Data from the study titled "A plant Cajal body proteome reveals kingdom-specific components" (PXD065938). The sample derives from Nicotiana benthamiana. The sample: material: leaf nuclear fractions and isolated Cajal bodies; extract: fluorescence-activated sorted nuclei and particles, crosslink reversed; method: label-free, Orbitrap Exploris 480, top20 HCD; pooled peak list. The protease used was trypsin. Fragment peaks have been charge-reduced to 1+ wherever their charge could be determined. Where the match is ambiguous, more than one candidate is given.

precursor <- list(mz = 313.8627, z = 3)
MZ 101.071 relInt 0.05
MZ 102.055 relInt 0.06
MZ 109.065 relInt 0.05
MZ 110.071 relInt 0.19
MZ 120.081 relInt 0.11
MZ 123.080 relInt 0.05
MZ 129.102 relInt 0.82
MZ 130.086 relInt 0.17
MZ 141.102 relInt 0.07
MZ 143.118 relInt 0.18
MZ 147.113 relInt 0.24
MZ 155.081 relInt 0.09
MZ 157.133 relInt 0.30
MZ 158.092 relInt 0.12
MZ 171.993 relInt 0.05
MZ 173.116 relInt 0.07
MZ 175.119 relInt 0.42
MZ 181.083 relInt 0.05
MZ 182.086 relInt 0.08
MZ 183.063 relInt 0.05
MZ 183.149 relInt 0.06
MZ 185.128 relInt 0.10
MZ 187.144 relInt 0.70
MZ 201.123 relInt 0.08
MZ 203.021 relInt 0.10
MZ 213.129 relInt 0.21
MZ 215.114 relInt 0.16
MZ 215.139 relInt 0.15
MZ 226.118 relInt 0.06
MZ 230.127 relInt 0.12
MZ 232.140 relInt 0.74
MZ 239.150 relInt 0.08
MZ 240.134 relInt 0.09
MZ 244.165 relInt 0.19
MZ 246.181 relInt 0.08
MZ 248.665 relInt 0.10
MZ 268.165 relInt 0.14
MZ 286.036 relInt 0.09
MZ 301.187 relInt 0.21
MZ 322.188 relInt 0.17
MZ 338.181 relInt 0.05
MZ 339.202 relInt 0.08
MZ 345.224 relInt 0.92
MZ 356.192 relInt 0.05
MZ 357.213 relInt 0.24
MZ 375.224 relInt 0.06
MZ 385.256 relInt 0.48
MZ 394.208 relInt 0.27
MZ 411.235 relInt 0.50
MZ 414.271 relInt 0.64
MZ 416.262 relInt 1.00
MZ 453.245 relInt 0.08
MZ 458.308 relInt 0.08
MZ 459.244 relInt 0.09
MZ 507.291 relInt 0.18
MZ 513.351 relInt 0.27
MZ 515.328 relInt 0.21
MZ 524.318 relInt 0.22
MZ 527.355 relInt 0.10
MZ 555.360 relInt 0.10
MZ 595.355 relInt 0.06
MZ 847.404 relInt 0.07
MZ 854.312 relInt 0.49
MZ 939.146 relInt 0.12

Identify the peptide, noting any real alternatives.
1) KQPGIAIGR	high

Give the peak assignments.
101.071 Imm-Q, 120.081 b2-18(2+), 158.092 y1-17, 173.116 y3(2+), 175.119 y1, 215.114 y2-17, 232.140 y2, 239.150 b2-18, 240.134 b2-17, 268.165 internal PGI, 339.202 internal PGIA, 345.224 y3, 394.208 b4-17, 411.235 b4, 416.262 y4, 507.291 b5-17, 524.318 b5, 595.355 b6

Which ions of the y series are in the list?
y1, y2, y3 and y4.

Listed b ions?
b4, b5 and b6.

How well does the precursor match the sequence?
+0.1 ppm, based on a calculated m/z of 313.8627.